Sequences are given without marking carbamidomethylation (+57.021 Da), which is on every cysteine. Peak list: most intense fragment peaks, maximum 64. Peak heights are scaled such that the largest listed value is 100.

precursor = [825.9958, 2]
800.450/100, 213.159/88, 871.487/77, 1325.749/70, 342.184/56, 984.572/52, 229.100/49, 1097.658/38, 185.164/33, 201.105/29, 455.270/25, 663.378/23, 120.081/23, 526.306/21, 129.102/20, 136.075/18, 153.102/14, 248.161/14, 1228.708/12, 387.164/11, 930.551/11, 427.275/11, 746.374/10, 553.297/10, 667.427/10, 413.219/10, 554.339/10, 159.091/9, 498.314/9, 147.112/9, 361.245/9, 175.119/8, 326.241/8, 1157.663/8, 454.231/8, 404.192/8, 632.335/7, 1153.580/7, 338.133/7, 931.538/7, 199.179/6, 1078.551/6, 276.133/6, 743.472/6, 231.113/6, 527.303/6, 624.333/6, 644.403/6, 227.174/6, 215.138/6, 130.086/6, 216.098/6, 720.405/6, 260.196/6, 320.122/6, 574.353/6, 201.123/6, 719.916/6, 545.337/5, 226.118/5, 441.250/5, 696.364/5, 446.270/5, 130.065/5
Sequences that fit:
1. VLIPMLLAPENLVTK - confident, 99%
Formula: C77H135N17O20S | Theoretical neutral mass: 1649.9790 Da | Precursor error: -1.2 ppm | Cleavages seen: 10 of 14 | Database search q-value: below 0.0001 | Protein match: GB1/RHD3-type G domain-containing protein (100123659, A0A7M7QWV9) | Protein's organism: Nasonia vitripennis | Observed mass: 1649.977 Da
Fragment ions: 129.102 y1-H2O | 130.086 y1-NH3 | 147.112 y1 | 185.164 a2 | 199.179 internal-LI-CO | 201.105 internal-PM-CO | 201.123 internal-VT | 213.159 b2 | 227.174 internal-LI | 229.100 internal-PM | 248.161 y2 | 326.241 b3 | 342.184 internal-IPM | 454.231 internal-PENL | 455.270 internal-LIPM | 526.306 internal-PMLLA | 553.297 internal-PENLV | 554.339 b5 | 574.353 y5 | 663.378 y12^2 | 667.427 b6 | 719.916 y13^2 | 800.450 y7 | 871.487 y8 | 984.572 y9 | 1097.658 y10 | 1228.708 y11 | 1325.749 y12

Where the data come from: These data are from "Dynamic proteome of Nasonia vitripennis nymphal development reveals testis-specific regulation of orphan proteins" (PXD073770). Species sampled: Nasonia vitripennis. Proteolysis was carried out with trypsin. Data acquired on Q Exactive HF.